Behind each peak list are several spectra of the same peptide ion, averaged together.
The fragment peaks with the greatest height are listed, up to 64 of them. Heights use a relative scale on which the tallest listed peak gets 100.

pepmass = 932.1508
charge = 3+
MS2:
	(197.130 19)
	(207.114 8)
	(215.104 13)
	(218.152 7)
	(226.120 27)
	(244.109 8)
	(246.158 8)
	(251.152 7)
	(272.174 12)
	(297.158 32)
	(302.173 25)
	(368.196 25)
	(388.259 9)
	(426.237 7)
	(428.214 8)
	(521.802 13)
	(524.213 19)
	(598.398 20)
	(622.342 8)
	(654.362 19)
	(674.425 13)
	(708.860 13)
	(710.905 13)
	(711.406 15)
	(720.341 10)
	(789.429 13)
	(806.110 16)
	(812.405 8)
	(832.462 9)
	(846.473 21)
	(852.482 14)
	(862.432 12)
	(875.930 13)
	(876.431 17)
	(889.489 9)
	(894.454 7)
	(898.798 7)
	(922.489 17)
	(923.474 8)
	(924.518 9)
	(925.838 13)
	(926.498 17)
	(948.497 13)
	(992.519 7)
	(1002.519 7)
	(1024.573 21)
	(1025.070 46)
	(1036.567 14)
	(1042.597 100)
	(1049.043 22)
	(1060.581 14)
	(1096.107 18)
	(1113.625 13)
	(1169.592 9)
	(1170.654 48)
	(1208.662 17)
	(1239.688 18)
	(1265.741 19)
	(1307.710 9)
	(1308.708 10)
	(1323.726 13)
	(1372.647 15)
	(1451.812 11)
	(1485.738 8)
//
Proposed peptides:
* CGEVGWLVCAIKDIHGAPVGDTLTLAR	90%
Modified residues: none; Theoretical neutral mass: 2793.4306 Da; Share of listed intensity explained: 34%
Annotated peaks:
* 226.120 = int(GAP)
* 246.158 = y2
* 521.802 = y10²⁺
* 654.362 = y13²⁺
* 674.425 = y6
* 710.905 = y14²⁺
* 711.406 = y14²⁺ isotope
* 832.462 = y16²⁺
* 846.473 = y8
* 924.518 = y18²⁺
* 1024.573 = y10-H2O
* 1042.597 = y10
* 1113.625 = y11
* 1170.654 = y12
* 1307.710 = y13
* 1308.708 = y25-H2O²⁺

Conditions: The sample was taken from Escherichia coli. The peptide ions were fragmented by HCD.